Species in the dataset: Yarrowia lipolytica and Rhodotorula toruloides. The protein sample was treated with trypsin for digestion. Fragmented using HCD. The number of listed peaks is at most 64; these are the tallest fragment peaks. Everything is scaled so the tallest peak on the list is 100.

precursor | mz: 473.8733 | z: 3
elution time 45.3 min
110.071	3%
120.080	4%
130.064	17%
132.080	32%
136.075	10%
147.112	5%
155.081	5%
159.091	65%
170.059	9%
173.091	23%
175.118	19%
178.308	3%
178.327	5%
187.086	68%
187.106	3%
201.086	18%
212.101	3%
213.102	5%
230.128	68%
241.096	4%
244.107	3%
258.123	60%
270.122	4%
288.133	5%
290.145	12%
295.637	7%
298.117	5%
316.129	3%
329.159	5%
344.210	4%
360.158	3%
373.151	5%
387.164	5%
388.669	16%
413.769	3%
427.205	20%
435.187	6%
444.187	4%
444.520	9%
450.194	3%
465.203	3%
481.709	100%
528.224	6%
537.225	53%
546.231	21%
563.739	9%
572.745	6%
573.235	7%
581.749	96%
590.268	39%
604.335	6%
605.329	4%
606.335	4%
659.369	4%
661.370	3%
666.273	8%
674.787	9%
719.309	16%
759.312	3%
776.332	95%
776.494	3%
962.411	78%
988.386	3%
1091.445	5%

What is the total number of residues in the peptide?
Residue count: 11.

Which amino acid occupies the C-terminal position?
Arginine (R)

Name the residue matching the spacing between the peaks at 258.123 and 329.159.
Spacing 71.036 -> alanine (A), residue mass 71.037.

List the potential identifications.
AWAEWGEYHDR
ID confidence: 99%

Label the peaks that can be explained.
| m/z | ion |
|---|---|
| 175.118 | y1 |
| 290.145 | y2 |
| 427.205 | y3 |
| 590.268 | y4 |
| 295.637 | y4^2 |
| 719.309 | y5 |
| 360.158 | y5^2 |
| 776.332 | y6 |
| 388.669 | y6^2 |
| 962.411 | y7 |
| 481.709 | y7^2 |
| 1091.445 | y8 |
| 546.231 | y8^2 |
| 581.749 | y9^2 |
| 674.787 | y10^2 |
| 450.194 | y10^3 |
| 258.123 | b2 |
| 329.159 | b3 |
| 573.235 | y4-17 |
| 759.312 | y6-17 |
| 537.225 | y8-18^2 |
| 572.745 | y9-18^2 |
| 666.273 | y10-17^2 |
| 230.128 | a2 |
| 173.091 | int. AE-28 |
| 201.086 | int. AE |
| 244.107 | int. WG |
| 288.133 | int. EW-28 |
| 298.117 | int. EW-18 |
| 316.129 | int. EW |
| 373.151 | int. EWG |
| 387.164 | int. WAE |
| 444.187 | int. AEWG |
| 110.071 | H immonium |
| 136.075 | Y immonium |
| 159.091 | W immonium |